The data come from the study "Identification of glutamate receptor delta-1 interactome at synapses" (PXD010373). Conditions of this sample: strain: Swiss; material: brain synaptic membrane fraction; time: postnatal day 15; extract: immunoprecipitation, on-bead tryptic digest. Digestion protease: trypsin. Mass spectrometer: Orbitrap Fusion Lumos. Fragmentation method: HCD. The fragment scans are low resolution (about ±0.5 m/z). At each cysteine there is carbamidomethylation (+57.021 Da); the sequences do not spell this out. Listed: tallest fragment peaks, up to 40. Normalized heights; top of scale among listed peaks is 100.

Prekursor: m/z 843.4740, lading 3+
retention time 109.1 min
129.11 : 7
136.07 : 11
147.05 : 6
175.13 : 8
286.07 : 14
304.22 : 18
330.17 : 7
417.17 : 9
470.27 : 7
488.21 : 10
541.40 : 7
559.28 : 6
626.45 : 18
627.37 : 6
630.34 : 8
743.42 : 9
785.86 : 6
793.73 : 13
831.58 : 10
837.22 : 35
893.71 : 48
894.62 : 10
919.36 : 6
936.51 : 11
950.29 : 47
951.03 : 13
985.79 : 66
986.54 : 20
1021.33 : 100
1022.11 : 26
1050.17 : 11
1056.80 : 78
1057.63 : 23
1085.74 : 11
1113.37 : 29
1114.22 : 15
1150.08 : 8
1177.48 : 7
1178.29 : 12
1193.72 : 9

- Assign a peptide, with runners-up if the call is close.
  SSELAAALLSVFLERAEDLPLRK - very strong, 99%

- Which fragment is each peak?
  y1-H2O: 129.11
b2: 175.13
b3-H2O or y2-NH3: 286.07
b3: 304.22
b4: 417.17
b5-H2O: 470.27
b5: 488.21
b6-H2O: 541.40
b6: 559.28
y5: 626.45
y5 M+1: 627.37
b7: 630.34
b8: 743.42
y13++: 793.73
y14++: 837.22
y15++: 893.71
y16++: 950.29
y17++: 985.79
y18++: 1021.33
y19++: 1056.80
y20++: 1113.37
y21++: 1177.48

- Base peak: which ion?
  The ion at m/z 1021.33 is y18++, corresponding to the last 18 residues (AALLSVFLERAEDLPLRK), charge 2+.